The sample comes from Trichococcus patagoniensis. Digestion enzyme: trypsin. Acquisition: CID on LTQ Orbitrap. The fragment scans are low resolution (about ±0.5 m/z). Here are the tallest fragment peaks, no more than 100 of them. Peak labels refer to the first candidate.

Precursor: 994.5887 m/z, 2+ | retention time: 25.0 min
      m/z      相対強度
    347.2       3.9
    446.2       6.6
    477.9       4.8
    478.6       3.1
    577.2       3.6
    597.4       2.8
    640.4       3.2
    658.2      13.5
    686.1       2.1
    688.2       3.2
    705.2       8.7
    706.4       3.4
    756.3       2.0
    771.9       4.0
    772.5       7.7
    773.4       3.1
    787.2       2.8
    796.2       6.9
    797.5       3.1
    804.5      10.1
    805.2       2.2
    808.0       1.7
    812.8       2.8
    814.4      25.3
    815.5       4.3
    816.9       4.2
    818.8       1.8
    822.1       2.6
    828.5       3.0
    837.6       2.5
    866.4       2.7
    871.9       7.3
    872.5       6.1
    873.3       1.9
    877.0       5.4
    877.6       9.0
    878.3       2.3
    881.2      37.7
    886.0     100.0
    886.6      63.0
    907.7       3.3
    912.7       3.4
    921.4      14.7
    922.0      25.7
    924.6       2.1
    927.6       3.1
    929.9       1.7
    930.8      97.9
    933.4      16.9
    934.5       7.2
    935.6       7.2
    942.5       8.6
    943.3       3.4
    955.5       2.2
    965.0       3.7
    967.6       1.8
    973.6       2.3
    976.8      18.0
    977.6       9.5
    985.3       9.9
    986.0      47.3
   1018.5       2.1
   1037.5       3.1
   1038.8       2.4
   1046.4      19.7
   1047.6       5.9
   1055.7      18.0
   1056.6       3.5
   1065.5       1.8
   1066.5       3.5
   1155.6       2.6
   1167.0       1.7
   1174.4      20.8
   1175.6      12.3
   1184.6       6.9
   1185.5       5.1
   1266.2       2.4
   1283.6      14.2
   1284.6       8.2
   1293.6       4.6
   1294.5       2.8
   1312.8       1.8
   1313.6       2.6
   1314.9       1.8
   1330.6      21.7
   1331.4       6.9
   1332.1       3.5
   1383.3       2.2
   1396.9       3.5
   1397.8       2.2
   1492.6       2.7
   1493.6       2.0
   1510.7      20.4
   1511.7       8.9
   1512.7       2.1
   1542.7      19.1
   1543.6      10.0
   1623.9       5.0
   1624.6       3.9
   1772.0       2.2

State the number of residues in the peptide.
It contains 17 residues.

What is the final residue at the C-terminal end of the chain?
Lysine (K)

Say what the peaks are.
446.2 [y4], 658.2 [y6 +PD], 814.4 [y7 +R], 942.5 [y8 +K], 1055.7 [y9 +I], 1184.6 [y10 +E], 1283.6 [y11 +V], 1510.7 [y13 +NI], 1623.9 [y14 +I], 881.2 [y15 2+ +H], 930.8 [y16 2+ +V], 705.2 [b6], 804.5 [b7 +V], 933.4 [b8 +E], 1046.4 [b9 +I], 1174.4 [b10 +K], 1330.6 [b11 +R], 1542.7 [b13 +PD], 886.0 [b15 2+ +LD], 796.2 [y7-H2O], 1037.5 [y9-H2O], 347.2 [b3-H2O], 688.2 [b6-NH3], 787.2 [b7-NH3], 1312.8 [b11-H2O], 1313.6 [b11-NH3], 1018.5 [a9], 921.4 [b16 2+ or y16-H2O 2+], 985.3 [p-H2O 2+], 706.4 [b6 isotope], 815.5 [y7 isotope], 934.5 [b8 isotope], 943.3 [y8 isotope], 1047.6 [b9 isotope], 1056.6 [y9 isotope], 1175.6 [b10 isotope], 1185.5 [y10 isotope], 1284.6 [y11 isotope], 1331.4 [b11 isotope], 1511.7 [y13 isotope], 1543.6 [b13 isotope]

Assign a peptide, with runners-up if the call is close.
KVHINIVEIKRPDLDAK
How sure: 0.99

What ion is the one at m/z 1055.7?
Identity of m/z 1055.7: y9 - the last 9 residues (IKRPDLDAK), charge 1+.

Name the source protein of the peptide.
Small ribosomal subunit protein uS3 (rpsC, A0A2T5IP89), residues 97 to 113.

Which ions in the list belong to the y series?
y4, y6, y7, y8, y9, y10, y11, y13, y14, y15 and y16.